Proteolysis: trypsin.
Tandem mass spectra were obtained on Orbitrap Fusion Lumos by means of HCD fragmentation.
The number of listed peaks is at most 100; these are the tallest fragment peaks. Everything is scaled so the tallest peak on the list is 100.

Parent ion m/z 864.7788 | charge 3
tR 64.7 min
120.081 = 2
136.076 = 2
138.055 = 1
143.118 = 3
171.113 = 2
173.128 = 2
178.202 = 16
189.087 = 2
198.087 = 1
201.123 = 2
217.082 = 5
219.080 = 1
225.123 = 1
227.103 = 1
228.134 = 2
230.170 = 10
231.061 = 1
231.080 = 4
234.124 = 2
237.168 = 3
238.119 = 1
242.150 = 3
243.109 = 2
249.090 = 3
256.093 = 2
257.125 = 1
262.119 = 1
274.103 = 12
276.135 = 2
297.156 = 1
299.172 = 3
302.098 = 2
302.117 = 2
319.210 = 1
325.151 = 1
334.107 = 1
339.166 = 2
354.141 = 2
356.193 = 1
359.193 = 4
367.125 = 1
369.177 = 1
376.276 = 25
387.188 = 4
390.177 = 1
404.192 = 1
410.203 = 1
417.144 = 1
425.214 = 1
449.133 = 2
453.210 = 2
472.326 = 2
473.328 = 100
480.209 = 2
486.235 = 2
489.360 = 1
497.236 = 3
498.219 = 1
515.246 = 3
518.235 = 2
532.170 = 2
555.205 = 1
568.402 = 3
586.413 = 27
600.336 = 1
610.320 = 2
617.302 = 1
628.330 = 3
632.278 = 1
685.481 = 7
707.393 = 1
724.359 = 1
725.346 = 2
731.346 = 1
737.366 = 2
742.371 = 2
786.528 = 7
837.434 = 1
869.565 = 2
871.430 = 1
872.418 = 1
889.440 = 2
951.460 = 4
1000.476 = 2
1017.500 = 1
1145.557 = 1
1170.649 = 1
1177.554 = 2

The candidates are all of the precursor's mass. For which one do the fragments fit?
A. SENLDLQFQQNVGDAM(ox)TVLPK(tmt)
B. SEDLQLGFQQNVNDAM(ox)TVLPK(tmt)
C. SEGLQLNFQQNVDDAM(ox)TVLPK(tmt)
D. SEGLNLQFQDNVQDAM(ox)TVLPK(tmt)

The answer is C. Matching b and y ions: 7 for A, 7 for B, 15 for C and 12 for D.

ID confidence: 0.99
Peak identities: y1 +K(tmt) (376.276) | y2 +P (473.328) | y2 2+ (237.168) | y3 +L (586.413) | y4 +V (685.481) | y5 +T (786.528) | b2 +SE (217.082) | b3 +G (274.103) | b4 +L (387.188) | b5 +Q (515.246) | b6 +L (628.330) | b7 +N (742.371) | b8 +F (889.440) | b9 +Q (1017.500) | b10 +Q (1145.557) | y3-H2O (568.402) | y6-CH4SO (869.565) | y9-CH4SO (1170.649) | b3-H2O (256.093) | b4-H2O (369.177) | b5-H2O (497.236) | b5-NH3 (498.219) | b6-H2O (610.320) | b7-H2O (724.359) | b7-NH3 (725.346) | b8-H2O (871.430) | b8-NH3 (872.418) | b9-NH3 (1000.476) | a2 (189.087) | a4 (359.193) | a6 (600.336) | internal-GL-CO (143.118) | internal-GL (171.113) | internal-TV-CO (173.128) | internal-TV (201.123) | internal-AM(ox) (219.080) | internal-LN (228.134) | internal-DD (231.061) | internal-M(ox)T-H2O (231.080) | internal-NF-CO (234.124) | internal-LQ (242.150) | internal-QN (243.109) | internal-M(ox)T (249.090) | internal-QQ (257.125) | internal-NF (262.119) | internal-FQ (276.135) | internal-GLQ (299.172) | internal-DDA (302.098) | internal-DAM(ox) (334.107) | internal-QLN (356.193) | internal-NFQ (390.177) | internal-FQQ (404.192) | internal-DDAM(ox) (449.133) | internal-NFQQ (518.235) | Imm-F (120.081) | intact tag (230.170)